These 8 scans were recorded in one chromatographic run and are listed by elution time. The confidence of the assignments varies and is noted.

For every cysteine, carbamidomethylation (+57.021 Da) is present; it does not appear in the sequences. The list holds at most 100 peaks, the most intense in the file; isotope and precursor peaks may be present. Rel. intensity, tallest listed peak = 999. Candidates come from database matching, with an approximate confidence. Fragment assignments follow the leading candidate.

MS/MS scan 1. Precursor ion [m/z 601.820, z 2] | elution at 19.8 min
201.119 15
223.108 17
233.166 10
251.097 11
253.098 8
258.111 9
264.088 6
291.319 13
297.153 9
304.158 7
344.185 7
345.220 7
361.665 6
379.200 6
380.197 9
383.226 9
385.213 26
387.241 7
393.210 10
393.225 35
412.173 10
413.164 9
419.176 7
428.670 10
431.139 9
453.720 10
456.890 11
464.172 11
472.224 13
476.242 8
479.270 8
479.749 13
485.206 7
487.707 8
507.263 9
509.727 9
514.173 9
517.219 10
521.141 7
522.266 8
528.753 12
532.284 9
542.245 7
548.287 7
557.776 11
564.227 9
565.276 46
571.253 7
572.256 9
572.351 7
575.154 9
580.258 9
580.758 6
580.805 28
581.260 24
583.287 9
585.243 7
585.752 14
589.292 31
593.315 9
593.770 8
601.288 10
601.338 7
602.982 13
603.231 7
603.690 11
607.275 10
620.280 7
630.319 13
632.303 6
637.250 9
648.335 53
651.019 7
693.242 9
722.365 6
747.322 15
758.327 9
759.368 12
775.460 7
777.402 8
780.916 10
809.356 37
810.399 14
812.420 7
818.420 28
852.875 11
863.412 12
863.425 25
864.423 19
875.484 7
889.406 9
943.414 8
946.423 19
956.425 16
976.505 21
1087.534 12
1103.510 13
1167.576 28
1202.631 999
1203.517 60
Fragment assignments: a2 201.119, b3 385.213, y3 393.225, b5-NH3 522.266, y5 565.276, p-NH3(2+) 593.315, b8 810.399, y8 818.420, p 1202.631
Ranking:
1. VERPGVGDFAR (prob. 30%)
Measured neutral mass: 1201.625 Da

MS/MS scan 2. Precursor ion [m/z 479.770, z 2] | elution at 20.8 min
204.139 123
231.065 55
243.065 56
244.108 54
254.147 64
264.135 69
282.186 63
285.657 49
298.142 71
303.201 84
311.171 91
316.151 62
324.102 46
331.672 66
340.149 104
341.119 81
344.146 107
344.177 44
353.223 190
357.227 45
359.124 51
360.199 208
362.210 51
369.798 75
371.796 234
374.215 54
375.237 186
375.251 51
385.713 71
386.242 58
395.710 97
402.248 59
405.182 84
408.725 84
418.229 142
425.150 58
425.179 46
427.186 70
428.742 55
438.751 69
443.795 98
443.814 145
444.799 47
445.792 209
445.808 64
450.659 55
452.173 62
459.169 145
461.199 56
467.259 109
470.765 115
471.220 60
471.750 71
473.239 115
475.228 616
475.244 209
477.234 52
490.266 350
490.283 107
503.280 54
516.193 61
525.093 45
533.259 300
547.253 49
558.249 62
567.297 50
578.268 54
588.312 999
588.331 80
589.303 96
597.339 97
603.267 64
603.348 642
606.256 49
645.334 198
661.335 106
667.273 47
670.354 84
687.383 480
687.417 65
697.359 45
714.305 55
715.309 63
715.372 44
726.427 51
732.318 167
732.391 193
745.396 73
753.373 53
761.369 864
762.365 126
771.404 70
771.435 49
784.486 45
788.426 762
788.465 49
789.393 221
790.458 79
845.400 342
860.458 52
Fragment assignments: no assignments
Ranking: no reliable match
Measured neutral mass: 957.525 Da

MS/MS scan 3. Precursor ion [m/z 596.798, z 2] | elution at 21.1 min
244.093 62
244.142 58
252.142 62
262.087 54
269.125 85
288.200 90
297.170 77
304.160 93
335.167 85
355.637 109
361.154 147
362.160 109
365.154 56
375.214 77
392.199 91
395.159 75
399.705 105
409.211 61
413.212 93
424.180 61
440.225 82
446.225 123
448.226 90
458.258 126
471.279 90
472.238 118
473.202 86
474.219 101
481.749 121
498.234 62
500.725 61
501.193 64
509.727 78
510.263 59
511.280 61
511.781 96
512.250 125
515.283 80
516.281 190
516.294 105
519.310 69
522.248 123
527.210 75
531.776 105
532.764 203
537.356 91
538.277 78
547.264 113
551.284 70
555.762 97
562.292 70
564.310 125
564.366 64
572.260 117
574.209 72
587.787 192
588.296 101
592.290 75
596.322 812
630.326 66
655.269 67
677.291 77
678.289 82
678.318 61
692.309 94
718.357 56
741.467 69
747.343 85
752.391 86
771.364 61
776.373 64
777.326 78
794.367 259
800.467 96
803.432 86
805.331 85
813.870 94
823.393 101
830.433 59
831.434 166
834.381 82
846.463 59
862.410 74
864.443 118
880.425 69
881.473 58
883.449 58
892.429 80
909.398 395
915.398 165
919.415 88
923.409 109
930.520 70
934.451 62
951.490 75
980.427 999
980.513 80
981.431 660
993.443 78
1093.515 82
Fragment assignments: int ADG 244.093, y3 409.211, y10(2+) 547.264, p-H2O(2+) 587.787, y7-NH3 777.326, y7 794.367, y8 909.398, y9 980.427, y9 13C 981.431, y10 1093.515
Ranking:
1. VIADGAQEFDK (prob. 90%)
Taxon: Brucella abortus
Measured neutral mass: 1191.581 Da

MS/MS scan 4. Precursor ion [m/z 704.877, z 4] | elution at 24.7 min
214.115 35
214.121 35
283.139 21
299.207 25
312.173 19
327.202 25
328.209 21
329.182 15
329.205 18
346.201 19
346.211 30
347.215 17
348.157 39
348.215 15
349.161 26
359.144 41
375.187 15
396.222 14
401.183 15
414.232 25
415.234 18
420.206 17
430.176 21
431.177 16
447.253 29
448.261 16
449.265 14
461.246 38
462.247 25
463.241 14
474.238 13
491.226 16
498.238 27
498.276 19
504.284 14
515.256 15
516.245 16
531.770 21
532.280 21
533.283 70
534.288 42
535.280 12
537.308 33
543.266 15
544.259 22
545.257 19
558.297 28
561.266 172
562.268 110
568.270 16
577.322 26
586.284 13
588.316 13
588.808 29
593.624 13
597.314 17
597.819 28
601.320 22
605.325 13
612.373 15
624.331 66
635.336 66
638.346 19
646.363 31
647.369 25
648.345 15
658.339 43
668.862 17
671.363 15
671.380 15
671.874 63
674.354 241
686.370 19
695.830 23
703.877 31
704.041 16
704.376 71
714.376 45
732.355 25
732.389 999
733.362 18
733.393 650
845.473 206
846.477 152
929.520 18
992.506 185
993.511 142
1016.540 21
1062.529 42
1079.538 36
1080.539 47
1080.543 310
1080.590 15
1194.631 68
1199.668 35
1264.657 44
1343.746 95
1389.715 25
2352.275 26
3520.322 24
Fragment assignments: no assignments
Ranking: unidentified
Measured neutral mass: 2815.479 Da
Part of the spectrum fits: AAALSM[Oxidation]IPTSTGAAK/2 at m/z 703.37, with b4 327.202, y4 346.211, b5 414.232, y5 447.253, y6 534.288, b6 561.266, y7 635.336, b7 674.354, y8 732.389, y9 845.473, y10 992.506, y11 1079.538

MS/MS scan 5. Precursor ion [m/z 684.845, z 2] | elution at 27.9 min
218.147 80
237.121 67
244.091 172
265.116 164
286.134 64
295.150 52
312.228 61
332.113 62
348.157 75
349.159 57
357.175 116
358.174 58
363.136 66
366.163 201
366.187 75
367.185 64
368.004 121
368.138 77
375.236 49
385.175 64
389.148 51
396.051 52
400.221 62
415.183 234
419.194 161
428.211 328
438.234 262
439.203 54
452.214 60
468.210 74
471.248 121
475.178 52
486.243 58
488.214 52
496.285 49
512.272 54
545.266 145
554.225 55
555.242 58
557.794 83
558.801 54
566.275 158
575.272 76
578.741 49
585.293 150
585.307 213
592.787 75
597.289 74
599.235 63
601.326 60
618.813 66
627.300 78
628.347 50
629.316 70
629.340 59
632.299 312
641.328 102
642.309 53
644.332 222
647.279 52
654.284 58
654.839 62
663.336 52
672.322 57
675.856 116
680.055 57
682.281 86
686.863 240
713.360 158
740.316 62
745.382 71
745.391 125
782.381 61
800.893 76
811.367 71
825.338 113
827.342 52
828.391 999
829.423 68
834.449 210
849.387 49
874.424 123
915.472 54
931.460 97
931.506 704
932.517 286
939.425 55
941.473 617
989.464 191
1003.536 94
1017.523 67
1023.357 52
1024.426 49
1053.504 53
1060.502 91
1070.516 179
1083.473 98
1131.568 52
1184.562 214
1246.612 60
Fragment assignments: no assignments
Ranking: not identified
Measured neutral mass: 1367.675 Da

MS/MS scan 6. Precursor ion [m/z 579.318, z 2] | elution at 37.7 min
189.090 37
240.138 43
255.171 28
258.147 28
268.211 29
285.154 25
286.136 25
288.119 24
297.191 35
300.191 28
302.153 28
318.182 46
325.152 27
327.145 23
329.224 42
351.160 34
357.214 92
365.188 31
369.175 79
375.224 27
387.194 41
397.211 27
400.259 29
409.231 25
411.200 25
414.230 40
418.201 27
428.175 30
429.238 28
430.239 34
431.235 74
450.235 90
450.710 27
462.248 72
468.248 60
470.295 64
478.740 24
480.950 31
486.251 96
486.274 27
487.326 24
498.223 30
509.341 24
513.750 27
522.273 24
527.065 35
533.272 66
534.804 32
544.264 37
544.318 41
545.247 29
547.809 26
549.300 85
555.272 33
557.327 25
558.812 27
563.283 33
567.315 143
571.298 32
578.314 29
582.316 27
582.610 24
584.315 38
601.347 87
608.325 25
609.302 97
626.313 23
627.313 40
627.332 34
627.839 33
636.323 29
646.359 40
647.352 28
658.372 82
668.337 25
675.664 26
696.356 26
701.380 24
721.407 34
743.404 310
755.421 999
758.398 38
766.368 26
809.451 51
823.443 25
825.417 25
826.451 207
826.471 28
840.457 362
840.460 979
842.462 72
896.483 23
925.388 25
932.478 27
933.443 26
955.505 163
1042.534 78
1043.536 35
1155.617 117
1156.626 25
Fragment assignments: b3 318.182, y4 533.272, y5 646.359, y6 743.404, y7-NH3 823.443, y7 840.457
Ranking:
1. FGLPPLTEQR (prob. 65%)
Measured neutral mass: 1156.621 Da

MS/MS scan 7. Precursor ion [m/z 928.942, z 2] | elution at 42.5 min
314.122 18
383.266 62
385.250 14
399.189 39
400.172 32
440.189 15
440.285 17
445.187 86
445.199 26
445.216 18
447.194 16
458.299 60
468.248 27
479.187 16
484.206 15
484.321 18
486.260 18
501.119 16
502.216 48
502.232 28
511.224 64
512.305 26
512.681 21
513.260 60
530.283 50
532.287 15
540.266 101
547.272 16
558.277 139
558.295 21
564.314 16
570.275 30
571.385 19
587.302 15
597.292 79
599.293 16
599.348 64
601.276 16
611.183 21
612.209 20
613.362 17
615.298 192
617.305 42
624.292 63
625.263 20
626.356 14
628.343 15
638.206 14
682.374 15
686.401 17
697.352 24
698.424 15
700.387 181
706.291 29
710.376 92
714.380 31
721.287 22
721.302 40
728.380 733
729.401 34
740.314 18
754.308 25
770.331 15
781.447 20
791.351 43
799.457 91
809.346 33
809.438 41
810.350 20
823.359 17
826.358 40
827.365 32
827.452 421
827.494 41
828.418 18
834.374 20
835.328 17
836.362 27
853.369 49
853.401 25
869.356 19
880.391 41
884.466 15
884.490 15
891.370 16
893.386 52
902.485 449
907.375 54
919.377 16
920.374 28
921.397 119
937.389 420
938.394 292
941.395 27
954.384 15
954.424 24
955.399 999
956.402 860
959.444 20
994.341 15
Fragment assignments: no assignments
Ranking: not identified
Measured neutral mass: 1855.869 Da

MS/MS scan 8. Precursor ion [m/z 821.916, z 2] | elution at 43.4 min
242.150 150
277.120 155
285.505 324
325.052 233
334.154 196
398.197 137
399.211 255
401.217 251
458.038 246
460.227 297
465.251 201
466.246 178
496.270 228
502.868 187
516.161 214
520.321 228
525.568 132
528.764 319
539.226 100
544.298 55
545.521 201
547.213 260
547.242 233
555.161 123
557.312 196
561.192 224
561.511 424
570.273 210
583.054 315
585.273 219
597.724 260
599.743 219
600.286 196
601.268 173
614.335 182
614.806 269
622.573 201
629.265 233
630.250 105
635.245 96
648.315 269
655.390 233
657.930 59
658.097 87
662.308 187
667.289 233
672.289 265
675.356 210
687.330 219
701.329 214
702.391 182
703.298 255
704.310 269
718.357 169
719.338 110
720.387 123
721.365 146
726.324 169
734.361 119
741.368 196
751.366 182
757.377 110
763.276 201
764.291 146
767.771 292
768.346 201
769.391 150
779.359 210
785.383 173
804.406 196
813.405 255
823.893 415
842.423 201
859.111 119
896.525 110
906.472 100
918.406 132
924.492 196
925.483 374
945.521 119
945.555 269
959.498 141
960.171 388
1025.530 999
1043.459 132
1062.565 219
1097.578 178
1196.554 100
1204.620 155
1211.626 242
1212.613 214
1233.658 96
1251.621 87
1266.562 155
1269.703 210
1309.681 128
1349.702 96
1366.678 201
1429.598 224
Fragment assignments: no assignments
Ranking: unknown
Measured neutral mass: 1641.817 Da

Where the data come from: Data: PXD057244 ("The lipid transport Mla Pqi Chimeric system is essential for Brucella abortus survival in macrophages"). Organism(s): Brucella abortus. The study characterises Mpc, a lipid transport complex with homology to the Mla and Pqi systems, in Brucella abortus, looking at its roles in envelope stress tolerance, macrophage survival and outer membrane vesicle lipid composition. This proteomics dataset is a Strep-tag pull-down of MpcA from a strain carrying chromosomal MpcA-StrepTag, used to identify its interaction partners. Sample details: material: cell lysate; extract: Strep-tag affinity pull-down of MpcA (MagStrep XT beads). Proteolysis: trypsin. Tandem mass spectra were obtained on timsTOF Pro.